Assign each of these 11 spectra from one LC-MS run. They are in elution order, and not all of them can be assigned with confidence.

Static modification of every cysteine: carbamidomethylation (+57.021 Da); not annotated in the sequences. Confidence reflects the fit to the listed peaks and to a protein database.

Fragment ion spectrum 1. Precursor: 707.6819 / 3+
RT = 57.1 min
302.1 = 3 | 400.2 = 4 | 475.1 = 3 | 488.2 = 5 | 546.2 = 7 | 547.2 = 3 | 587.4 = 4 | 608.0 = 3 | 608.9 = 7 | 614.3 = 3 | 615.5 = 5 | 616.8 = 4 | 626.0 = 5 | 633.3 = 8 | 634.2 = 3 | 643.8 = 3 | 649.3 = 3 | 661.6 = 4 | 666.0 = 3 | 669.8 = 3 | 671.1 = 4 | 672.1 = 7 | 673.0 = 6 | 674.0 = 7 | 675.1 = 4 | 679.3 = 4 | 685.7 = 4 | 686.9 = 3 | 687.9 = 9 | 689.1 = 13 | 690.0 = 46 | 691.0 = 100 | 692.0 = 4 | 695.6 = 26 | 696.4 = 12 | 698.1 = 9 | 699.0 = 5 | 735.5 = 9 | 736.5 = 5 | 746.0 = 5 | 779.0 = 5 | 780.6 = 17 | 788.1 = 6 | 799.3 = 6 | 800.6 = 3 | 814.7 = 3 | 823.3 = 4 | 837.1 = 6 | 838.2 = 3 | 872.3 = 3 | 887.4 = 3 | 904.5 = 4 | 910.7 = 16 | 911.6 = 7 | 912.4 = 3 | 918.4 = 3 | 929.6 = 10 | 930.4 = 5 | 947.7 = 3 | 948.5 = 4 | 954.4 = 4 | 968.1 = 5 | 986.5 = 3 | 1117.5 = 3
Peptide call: MINTSEEIAQVGTISANGER via the M+1 peak (very likely, 90%)
Annotation:
929.6: y18-H2O++
687.9: b13++
735.5: b14-H2O++
633.3: y6
546.2: y5
904.5: y9
634.2: y6 isotope
1117.5: b10
918.4: b8
475.1: y4

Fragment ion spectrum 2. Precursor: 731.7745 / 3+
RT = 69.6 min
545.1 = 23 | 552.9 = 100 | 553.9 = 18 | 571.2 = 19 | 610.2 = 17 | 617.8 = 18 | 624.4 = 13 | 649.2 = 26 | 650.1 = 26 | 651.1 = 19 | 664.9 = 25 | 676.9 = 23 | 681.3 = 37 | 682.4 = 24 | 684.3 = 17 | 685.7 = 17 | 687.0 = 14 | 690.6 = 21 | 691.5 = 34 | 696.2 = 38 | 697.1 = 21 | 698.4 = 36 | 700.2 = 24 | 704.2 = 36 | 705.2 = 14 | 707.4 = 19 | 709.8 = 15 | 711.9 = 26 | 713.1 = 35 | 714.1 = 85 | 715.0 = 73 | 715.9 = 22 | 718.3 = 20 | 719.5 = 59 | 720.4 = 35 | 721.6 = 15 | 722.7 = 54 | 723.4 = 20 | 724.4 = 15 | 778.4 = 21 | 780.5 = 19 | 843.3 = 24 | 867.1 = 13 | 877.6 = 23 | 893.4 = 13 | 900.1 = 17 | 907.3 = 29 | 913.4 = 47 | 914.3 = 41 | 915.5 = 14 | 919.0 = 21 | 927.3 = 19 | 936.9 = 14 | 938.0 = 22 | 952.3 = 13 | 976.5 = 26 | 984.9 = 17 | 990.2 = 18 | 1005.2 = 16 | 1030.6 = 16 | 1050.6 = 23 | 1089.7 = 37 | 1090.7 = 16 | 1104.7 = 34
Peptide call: LAGVTIAHGGVIPNINPVLLPK (toss-up, 40%); LAGVTIAHGGVLPNINPVLLPK (toss-up, 40%)
Leucine and isoleucine cannot be told apart here.
Annotation (best match):
552.9: y10++
1089.7: b12
1104.7: y10
976.5: b11 or y19++
877.6: b10
927.3: y18++
780.5: y7
1090.7: b12 isotope
1005.2: y20++
893.4: y8

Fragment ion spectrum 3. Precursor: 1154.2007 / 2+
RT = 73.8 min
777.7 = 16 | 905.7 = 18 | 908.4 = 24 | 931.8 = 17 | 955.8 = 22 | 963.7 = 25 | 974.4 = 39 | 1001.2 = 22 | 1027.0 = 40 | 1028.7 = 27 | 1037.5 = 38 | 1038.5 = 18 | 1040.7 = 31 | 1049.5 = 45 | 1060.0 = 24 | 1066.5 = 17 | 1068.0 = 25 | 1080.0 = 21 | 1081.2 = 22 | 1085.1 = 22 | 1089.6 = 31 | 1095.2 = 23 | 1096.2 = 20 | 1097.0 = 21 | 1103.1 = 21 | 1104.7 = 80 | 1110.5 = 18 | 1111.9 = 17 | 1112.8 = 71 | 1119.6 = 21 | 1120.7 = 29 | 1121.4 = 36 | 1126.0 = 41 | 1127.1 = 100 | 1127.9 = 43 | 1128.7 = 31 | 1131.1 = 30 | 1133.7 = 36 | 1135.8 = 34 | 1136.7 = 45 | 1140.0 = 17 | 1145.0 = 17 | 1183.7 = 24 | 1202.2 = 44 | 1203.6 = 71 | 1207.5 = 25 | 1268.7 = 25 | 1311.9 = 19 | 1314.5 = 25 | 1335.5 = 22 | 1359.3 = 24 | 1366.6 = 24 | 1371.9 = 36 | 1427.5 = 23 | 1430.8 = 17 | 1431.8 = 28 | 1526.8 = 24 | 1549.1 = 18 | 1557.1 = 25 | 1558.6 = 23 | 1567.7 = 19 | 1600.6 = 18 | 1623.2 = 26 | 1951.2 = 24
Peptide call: LLAGVTIAHGGVIPNINPVLLPK via the M+1 peak (long shot, 25%); LLAGVTIAHGGVLPNINPVLLPK via the M+1 peak (long shot, 25%)
Leucine and isoleucine cannot be told apart here.
Annotation (best match):
1104.7: y10
1089.6: b12
1040.7: y21++
1526.8: b16
1567.7: y15
905.7: a10
1430.8: y14
1145.0: prec-H2O++

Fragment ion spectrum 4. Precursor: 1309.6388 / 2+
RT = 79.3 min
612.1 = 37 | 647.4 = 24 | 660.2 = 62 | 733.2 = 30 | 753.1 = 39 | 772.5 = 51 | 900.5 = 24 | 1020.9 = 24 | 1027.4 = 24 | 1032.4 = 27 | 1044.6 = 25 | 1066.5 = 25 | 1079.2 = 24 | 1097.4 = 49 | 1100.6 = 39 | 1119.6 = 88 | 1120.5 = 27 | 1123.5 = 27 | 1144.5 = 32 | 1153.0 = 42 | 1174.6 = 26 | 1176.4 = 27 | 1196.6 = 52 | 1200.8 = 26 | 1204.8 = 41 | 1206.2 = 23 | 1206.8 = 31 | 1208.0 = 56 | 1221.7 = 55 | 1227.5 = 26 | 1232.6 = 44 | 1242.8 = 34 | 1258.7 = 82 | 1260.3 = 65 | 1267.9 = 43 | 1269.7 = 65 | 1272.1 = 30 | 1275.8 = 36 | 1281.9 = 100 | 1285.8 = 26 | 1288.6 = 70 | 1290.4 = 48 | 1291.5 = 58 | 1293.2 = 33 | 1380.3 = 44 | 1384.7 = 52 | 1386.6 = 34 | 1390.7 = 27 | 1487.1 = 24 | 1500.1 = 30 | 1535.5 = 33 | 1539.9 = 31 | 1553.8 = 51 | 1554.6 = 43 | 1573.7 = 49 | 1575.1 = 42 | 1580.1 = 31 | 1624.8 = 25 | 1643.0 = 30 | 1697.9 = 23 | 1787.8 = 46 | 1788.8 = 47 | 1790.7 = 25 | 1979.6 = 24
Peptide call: ANLDDMAVLTGGQVISEDQGLDLDK via the M+1 peak (likely, 75%); AN(deam)LDDMAVLTGGQVISEDQGLDLDK (long shot, 10%)
The 1 Da shift has two readings: isotope or deamidation.
Annotation (best match):
1119.6: y10
660.2: b6
1573.7: y15
1788.8: y17 isotope
1787.8: y17
1232.6: y11
1032.4: y9
1120.5: y10 isotope
1044.6: b10
1027.4: b10-NH3

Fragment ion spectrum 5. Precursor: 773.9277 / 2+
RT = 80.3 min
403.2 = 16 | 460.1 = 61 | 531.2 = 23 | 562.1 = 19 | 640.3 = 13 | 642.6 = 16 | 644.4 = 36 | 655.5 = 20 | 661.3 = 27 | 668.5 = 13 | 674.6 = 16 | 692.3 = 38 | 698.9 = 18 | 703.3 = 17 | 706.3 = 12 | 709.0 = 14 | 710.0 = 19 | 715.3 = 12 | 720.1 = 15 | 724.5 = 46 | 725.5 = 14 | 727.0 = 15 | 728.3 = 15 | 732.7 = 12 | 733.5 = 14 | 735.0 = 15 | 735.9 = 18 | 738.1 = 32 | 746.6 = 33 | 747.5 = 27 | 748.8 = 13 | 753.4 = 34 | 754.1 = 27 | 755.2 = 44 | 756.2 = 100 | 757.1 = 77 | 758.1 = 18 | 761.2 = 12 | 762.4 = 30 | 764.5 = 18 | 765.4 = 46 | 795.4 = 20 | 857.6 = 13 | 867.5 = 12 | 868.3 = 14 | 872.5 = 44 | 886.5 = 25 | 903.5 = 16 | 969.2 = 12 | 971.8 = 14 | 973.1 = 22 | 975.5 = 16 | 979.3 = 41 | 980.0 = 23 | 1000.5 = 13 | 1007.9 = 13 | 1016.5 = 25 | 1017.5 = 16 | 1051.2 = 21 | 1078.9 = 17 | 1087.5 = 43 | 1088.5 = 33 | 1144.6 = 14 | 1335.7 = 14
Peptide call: YLAAELLELAGNAAK (long shot, 25%); YLAAEILELAGNAAK (long shot, 25%)
Leucine and isoleucine cannot be told apart here.
Annotation (best match):
460.1: y5
1087.5: b10
692.3: y14++
644.4: y7
1088.5: b10 isotope
661.3: b6
1016.5: b9
886.5: y9
531.2: y6
903.5: b8
1017.5: b9 isotope
403.2: y4
1144.6: b11

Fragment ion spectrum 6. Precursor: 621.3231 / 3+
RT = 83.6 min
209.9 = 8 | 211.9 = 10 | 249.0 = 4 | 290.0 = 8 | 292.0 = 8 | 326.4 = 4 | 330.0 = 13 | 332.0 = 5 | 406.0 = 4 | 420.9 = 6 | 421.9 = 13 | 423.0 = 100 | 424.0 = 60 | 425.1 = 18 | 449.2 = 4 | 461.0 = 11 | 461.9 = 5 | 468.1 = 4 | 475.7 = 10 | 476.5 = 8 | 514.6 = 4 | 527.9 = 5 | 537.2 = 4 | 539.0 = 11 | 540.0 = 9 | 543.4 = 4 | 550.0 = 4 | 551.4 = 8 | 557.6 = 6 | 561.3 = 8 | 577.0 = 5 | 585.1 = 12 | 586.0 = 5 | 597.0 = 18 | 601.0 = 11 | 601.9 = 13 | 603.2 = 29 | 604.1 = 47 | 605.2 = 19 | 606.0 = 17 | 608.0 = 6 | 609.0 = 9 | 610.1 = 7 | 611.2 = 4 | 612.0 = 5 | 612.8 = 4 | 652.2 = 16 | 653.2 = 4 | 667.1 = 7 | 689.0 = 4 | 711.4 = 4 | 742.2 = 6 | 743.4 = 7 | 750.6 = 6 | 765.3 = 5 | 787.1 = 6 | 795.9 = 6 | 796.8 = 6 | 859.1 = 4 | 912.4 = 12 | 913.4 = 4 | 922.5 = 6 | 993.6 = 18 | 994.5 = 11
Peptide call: N(deam)GVEEVLGLGQLTQFEK (very likely, 95%)
Annotation:
423.0: y3
652.2: y5
912.4: b9
475.7: y8++
561.3: y10++
742.2: b7
795.9: y14++
765.3: y6
913.4: b9 isotope
653.2: y5 isotope

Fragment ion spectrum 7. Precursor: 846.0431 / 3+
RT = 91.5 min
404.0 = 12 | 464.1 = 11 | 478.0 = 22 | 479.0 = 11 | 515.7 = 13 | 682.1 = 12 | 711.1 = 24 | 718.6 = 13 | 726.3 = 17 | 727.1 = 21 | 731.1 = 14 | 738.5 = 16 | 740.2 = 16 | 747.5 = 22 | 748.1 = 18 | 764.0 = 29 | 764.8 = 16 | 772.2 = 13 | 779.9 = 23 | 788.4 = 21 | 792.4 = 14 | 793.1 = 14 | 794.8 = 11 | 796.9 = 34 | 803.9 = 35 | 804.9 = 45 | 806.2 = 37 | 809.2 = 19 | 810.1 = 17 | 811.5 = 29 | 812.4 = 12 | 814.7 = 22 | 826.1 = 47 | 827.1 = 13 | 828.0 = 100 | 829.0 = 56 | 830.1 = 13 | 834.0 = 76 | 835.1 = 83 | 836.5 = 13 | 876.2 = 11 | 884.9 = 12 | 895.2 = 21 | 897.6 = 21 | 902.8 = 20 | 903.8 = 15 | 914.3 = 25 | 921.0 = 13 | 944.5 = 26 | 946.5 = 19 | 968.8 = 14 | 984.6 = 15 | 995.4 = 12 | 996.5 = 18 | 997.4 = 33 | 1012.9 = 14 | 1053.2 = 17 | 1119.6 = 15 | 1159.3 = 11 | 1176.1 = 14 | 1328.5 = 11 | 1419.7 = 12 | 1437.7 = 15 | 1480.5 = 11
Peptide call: AEDVQGMNVLTNFW(ox)GMDFTTDK via the M+1 peak (long shot, 10%); AEDVQGM(ox)NVLTNFWGMDFTTDK via the M+1 peak (long shot, 10%); AEDVQGMNVLTNFWGM(ox)DFTTDK via the M+1 peak (long shot, 5%)
The site of the modification is ambiguous.
Annotation (best match):
796.9: y13++
997.4: y17++
811.5: b14++
944.5: b9
914.3: y8
902.8: y15++
726.3: y6
740.2: y12++
968.8: y16++
1419.7: b13
464.1: y4

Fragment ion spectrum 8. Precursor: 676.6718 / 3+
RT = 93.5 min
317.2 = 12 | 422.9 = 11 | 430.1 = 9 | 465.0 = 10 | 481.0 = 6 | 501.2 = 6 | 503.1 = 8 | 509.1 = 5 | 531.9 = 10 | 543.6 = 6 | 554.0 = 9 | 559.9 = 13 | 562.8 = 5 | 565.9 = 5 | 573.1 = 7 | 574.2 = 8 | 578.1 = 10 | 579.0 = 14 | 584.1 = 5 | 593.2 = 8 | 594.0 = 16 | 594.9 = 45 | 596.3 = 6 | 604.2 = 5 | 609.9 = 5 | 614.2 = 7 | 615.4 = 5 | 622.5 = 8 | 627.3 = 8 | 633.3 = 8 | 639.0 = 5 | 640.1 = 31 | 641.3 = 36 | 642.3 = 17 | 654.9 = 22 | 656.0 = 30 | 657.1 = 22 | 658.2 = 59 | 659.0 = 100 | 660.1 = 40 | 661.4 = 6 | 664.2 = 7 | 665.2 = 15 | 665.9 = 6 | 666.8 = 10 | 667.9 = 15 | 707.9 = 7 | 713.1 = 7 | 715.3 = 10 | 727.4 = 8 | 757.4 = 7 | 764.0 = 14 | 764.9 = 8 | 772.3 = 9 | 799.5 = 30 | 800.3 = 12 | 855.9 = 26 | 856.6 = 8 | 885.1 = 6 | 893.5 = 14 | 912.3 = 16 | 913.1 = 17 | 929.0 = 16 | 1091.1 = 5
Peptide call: AVAGDTSGDYESM(ox)LLALLGK via the M+1 peak (near certain, 99%)
Annotation:
659.0: b8
660.1: b8 isotope
641.3: b8-H2O
799.5: b16++
855.9: b17++ or y16-H2O++
642.3: b8-H2O isotope
912.3: b18++
929.0: y18++
764.0: b15++
893.5: y17++
317.2: y3
430.1: y4
627.3: y11++
727.4: y7
596.3: y6-H2O

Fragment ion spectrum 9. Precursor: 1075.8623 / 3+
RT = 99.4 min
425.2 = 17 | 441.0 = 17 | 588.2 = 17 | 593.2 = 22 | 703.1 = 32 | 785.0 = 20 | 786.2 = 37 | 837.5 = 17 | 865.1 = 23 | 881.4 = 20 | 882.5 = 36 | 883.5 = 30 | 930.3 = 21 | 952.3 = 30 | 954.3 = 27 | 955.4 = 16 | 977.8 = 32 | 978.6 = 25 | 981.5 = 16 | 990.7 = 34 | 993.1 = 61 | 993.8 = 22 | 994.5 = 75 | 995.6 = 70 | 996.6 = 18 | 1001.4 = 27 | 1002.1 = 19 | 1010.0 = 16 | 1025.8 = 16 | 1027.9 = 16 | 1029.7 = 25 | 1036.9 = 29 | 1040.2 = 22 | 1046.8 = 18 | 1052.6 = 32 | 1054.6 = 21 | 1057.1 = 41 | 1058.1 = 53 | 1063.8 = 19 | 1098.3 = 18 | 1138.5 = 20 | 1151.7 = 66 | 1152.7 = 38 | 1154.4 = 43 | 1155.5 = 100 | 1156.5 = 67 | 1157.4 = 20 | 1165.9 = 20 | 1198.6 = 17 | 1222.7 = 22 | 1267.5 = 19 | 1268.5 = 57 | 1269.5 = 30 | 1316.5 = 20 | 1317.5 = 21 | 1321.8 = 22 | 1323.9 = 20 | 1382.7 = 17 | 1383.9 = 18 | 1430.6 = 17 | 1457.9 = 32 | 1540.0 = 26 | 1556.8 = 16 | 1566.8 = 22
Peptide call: VALQSPDVELVAVNDPFITTDYM(ox)TYMFK via the M+2 peak (likely, 80%); VALQSPDVELVAVNDPFITTDYMTYM(ox)FK via the M+2 peak (long shot, 10%)
The site of the modification is ambiguous.
Annotation (best match):
1151.7: b11
1268.5: b23++
1152.7: b11 isotope
1052.6: b10
952.3: y15++
1036.9: y17++
1001.4: y16++
1222.7: b12
1321.8: b13
1316.5: y10
1046.8: b20-H2O++
837.5: y13++
588.2: y4
425.2: y3

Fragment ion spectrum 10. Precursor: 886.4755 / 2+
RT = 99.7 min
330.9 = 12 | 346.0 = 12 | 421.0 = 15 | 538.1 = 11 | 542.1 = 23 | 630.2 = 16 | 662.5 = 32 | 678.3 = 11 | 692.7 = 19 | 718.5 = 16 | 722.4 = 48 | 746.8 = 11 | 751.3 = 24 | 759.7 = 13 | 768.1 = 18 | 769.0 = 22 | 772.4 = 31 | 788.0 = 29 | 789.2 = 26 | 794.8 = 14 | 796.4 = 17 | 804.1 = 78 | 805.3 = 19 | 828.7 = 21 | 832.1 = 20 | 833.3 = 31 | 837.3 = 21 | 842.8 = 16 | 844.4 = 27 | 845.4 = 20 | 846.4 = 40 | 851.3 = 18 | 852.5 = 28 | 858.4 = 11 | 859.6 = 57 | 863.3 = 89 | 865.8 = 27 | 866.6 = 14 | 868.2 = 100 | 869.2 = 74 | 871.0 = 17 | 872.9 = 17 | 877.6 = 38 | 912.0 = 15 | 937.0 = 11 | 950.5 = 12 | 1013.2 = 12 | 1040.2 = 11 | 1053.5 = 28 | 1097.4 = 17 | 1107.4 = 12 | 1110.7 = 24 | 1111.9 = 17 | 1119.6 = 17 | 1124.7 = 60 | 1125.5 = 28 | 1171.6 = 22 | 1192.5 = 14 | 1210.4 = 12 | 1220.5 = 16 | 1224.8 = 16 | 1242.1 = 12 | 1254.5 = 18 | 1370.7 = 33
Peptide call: LASDFLADYIFLAVGR via the M+1 peak (long shot, 35%)
Annotation:
1124.7: y10
662.5: y6
833.3: b8
1053.5: y9
718.5: b7

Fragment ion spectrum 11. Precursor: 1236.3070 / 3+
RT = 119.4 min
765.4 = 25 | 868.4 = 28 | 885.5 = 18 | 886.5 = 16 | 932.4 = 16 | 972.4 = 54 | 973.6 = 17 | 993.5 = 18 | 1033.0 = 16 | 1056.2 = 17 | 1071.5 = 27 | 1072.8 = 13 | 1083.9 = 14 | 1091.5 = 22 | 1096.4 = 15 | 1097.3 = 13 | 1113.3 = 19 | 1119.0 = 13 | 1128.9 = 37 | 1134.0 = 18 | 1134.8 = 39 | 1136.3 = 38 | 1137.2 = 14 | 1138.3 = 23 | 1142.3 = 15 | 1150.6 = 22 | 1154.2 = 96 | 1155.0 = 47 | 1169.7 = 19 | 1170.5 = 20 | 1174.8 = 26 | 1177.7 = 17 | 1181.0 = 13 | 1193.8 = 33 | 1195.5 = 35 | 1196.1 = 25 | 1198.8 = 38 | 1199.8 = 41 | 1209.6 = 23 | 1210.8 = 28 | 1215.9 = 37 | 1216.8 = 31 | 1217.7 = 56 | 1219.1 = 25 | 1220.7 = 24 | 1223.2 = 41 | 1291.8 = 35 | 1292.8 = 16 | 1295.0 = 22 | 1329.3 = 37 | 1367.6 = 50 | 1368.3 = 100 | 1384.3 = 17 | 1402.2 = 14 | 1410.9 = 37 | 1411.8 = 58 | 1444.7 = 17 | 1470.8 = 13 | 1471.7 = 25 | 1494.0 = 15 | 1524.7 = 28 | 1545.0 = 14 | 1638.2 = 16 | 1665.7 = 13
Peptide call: TGSVTIVGAVSPPGGDFSDPVTSATLSIVQVFWGLDK via the M+2 peak (toss-up, 60%)
Annotation:
972.4: b11
1367.6: y26++
1198.8: b26-H2O++
1410.9: y27++
1291.8: y11
1524.7: b17-H2O or y30++
765.4: y6
1091.5: y9
885.5: b10
973.6: b11 isotope
932.4: y17++
1292.8: y11 isotope
1665.7: b34++
1470.8: b31++

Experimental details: The peptides come from proteins digested with trypsin. These are CID spectra. The fragment scans are low resolution (about ±0.5 m/z).